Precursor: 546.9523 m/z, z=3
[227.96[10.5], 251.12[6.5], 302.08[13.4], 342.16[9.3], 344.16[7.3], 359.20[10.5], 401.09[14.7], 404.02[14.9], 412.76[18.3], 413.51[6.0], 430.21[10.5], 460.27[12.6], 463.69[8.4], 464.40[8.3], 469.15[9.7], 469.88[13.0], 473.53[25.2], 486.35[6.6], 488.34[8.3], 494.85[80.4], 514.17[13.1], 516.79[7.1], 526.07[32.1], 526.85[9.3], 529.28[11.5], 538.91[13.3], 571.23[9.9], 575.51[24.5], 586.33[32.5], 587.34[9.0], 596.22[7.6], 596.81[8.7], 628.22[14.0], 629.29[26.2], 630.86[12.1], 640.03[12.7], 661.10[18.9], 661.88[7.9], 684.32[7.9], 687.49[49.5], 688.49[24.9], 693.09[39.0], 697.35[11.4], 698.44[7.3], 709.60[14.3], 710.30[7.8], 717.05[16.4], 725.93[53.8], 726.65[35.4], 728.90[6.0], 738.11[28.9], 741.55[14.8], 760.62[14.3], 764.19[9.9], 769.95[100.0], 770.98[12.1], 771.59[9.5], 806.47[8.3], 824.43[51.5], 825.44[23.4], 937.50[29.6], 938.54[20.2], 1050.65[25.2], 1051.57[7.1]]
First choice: TSGDEVILHTGVAPSR
Probability correct: 99%
PTMs: none | Chemical formula: C69H115N21O25 | Mass error: -1.4 ppm | Explained intensity: 45% | Bond coverage: 12 of 15 | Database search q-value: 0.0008 | Precursor neutral mass: 1637.835 Da
Ions assigned: 342.16: y3-NH3+; 359.20: y3+; 412.76: y8++; 430.21: y4+; 469.15: y9++; 516.79: y10-H2O++; 526.07: y10++; 529.28: y5+; 571.23: b6-H2O+; 575.51: y11++; 586.33: y6+; 587.34: y6+ M+1; 596.22: b12-H2O++; 640.03: y12++; 684.32: b7-H2O+; 687.49: y7+; 688.49: y7+ M+1; 697.35: y13++; 717.05: y14-H2O++; 725.93: y14++; 806.47: y8-H2O+; 824.43: y8+; 825.44: y8+ M+1; 937.50: y9+; 938.54: y9+ M+1; 1050.65: y10+; 1051.57: y10+ M+1

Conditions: The sample material stems from Arabidopsis thaliana. Experimental condition: genotype: DCS5 overexpression (YFP tag); treatment: immunoprecipitation bait DCS5 (YFP tag). Cleavage enzyme: trypsin. MS/MS on Orbitrap Fusion, fragmentation by HCD. Fragments were measured at unit resolution, so match them within 0.5 m/z.